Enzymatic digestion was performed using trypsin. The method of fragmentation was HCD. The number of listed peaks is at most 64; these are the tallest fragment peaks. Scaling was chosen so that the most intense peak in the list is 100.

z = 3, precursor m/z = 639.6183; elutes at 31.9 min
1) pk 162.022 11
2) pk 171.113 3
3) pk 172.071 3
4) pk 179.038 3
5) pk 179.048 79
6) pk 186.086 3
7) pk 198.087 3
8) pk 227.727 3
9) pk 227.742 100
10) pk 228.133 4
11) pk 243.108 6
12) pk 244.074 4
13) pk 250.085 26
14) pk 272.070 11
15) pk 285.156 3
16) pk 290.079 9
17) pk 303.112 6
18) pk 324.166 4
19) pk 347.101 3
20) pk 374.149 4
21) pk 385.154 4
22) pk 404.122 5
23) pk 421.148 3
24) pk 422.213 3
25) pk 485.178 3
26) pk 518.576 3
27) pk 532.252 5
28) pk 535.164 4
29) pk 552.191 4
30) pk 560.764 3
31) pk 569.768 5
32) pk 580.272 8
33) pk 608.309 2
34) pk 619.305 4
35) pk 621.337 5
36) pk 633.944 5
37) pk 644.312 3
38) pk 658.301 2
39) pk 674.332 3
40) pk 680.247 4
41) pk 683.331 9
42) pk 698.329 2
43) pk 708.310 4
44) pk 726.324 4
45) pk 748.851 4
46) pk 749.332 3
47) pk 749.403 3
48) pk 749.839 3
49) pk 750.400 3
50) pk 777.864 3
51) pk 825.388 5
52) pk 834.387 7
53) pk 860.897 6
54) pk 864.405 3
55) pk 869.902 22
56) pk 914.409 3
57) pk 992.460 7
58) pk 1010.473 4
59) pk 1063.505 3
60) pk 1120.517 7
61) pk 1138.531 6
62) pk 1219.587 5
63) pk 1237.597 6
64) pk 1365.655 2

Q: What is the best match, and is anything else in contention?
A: {"EC(+57.02)ISVHVGQAGVQMGNAC(+57.02)": "99%"}

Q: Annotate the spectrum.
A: int(GN) at 172.071, y(1) at 179.048, int(GQ) at 186.086, int(VQ) at 228.133, int(GNA) at 243.108, y(2) at 250.085, b(2)-H2O at 272.070, int(VGQ) at 285.156, b(2) at 290.079, int(MGN) at 303.112, int(SVH) at 324.166, y(3)-NH3 at 347.101, int(MGNA) at 374.149, b(3)-H2O at 385.154, y(4)-NH3 at 404.122, y(4) at 421.148, int(HVGQ) at 422.213, b(10)-H2O 2+ at 532.252, y(5)-NH3 at 535.164, y(5) at 552.191, b(11)-H2O 2+ at 560.764, b(11) 2+ at 569.768, b(12) 2+ at 619.305, prec-NH3 3+ at 633.944, b(13)-H2O 2+ at 674.332, y(6) at 680.247, b(13) 2+ at 683.331, a(6) at 698.329, b(6)-H2O at 708.310, b(6) at 726.324, b(14) 2+ at 748.851, y(15)-NH3 2+ at 749.332, y(15)-NH3 2+ M+1 at 749.839, b(7) at 825.388, b(16) 2+ at 834.387, b(17)-H2O 2+ at 860.897, b(8)-H2O at 864.405, b(17) 2+ at 869.902, b(9)-H2O at 992.460, b(9) at 1010.473, b(10)-H2O at 1063.505, b(11)-H2O at 1120.517, b(11) at 1138.531, b(12)-H2O at 1219.587, b(12) at 1237.597, b(13) at 1365.655